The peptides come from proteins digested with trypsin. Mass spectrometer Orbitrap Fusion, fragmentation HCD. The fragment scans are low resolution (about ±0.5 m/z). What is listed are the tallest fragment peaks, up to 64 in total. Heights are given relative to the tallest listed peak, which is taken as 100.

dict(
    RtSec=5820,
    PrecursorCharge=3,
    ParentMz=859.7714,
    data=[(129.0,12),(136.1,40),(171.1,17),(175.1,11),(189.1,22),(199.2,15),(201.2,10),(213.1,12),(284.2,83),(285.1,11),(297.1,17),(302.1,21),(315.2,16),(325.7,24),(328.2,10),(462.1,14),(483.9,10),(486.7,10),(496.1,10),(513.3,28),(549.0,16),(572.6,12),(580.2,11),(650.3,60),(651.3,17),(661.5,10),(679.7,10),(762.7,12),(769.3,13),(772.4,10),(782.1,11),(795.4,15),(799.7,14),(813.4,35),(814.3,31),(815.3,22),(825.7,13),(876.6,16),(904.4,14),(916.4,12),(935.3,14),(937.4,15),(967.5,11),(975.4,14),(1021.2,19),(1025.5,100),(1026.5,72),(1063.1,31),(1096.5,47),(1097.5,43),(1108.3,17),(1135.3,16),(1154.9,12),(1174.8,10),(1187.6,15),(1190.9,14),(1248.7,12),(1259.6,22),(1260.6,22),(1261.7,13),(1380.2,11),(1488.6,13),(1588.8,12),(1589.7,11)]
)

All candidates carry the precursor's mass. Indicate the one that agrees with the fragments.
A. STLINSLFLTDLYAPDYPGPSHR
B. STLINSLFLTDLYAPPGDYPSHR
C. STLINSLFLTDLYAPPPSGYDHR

The answer is STLINSLFLTDLYAPDYPGPSHR, option A.

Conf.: 99%
Peaks accounted for: [(1025.5, "y9"), (284.2, "b3-H2O"), (1026.5, "y9 iso1"), (650.3, "y6"), (1096.5, "y10"), (136.1, "imm. Y"), (813.4, "y7"), (513.3, "y9(2+)"), (325.7, "y6(2+)"), (189.1, "b2"), (1259.6, "y11"), (302.1, "b3"), (651.3, "y6 iso1"), (171.1, "b2-H2O"), (549.0, "y10(2+)"), (876.6, "b8"), (795.4, "y7-H2O or y14(2+)"), (1187.6, "b11-H2O"), (825.7, "b15(2+)"), (1588.8, "y14"), (1589.7, "y14 iso1"), (175.1, "y1"), (496.1, "y4")]